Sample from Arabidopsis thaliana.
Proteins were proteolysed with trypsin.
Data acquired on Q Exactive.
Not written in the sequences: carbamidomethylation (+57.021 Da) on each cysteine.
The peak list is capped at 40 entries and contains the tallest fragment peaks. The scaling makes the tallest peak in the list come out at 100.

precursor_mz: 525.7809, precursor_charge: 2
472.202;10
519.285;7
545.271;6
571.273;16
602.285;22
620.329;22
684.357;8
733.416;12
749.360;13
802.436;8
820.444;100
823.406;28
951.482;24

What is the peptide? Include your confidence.
VMSLTDGLSK
Confidence in the match: 99%

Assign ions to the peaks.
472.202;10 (none)
519.285;7 (y5)
545.271;6 (none)
571.273;16 (none)
602.285;22 (none)
620.329;22 (y6)
684.357;8 (none)
733.416;12 (y7)
749.360;13 (none)
802.436;8 (y8-H2O)
820.444;100 (y8)
823.406;28 (none)
951.482;24 (y9)

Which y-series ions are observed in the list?
y5, y6, y7, y8 and y9.